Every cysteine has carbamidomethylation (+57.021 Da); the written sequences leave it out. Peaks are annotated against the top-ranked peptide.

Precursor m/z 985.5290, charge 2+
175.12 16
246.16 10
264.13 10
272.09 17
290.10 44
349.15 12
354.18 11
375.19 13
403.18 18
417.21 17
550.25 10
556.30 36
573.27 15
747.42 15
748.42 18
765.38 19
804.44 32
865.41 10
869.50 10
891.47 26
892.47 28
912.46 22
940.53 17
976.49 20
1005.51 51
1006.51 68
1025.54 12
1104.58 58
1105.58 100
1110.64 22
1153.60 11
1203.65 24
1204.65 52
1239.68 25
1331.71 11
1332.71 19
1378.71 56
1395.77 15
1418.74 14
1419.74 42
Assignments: 175.12 is y1 +R, 556.30 is y4 +PFH, 869.50 is y7 +TVI, 940.53 is y8 +A, 1110.64 is y10 +GL, 1239.68 is y11 +E, 1395.77 is y13 +GV
Best match: ALNEFGVEGLATVIPFHR, 0.90
Modified residues: none
Precursor mass error: +0.7 ppm
Explained intensity: 14%
Backbone bonds with an ion: 7 of 17
Protein: Biotin-dependent acyl-coenzyme A carboxylase alpha3 subunit (accA3, P96890)
Location: 415-432
Residues whose order the peaks leave open: A1-F5, G6-V7, G9-L10, T12-I14, P15-H17
Probably mixed in: SSDLFSQVVNSGPGSFLAR (2+, m/z 984.50): 246.16 is y2, 290.10 is b3, 403.18 is b4, 550.25 is b5, 747.42 is y7, 804.44 is y8, 891.47 is y9, 1005.51 is y10, 1104.58 is y11, 1203.65 is y12, 1331.71 is y13, 1418.74 is y14

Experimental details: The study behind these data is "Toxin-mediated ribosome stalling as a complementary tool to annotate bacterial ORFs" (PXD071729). The sample originates from Mycobacterium tuberculosis H37Rv. The digestion used trypsin. The data come from Orbitrap Eclipse.